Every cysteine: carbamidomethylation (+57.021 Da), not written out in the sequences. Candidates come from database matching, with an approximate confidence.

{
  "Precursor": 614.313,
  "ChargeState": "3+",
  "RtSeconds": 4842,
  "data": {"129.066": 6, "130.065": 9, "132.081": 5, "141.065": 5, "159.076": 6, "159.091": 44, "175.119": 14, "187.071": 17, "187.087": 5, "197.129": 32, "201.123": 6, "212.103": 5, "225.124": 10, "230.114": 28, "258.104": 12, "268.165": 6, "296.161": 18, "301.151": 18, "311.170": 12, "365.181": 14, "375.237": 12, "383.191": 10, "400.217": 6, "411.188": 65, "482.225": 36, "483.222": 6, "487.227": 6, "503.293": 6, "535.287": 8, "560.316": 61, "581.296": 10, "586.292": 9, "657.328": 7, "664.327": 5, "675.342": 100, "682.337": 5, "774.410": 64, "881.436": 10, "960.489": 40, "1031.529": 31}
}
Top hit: [-17.0265]-QIADAVTQAWVDGQSLR (very high)
Elemental formula: C80H125N23O27; Theoretical neutral mass: 1839.9115 Da; Explained intensity: 88%; Bonds covered: 14 of 16; From protein: 2-methylcitrate dehydratase (BJF96_g2547, A0A444RX95); Organism: Verticillium dahliae; Neutral mass: 1839.917 Da
Assignments:
- int. AD-28, 159.076
- imm. W, 159.091
- y1, 175.119
- int. AD, 187.071
- a2, 197.129
- int. VT, 201.123
- int. TQ-18, 212.103
- b2, 225.124
- int. TQ, 230.114
- a3, 268.165
- b3, 296.161
- int. TQA, 301.151
- y3, 375.237
- a4, 383.191
- int. AVTQ, 400.217
- b4, 411.188
- b5, 482.225
- int. TQAW, 487.227
- y4, 503.293
- y5, 560.316
- b6, 581.296
- y6-18, 657.328
- b7-18, 664.327
- y6, 675.342
- b7, 682.337
- y7, 774.410
- b9, 881.436
- y8, 960.489
- y9, 1031.529

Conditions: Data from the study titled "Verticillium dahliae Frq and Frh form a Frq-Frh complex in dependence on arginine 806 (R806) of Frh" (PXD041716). Taxonomy: Verticillium dahliae JR2. Sample details: strain: JR2; material: mycelium; medium: simulated xylem medium (liquid); time: 2 days. The protease here was trypsin. Mass spectrometer: Q Exactive HF. Fragmentation method: HCD.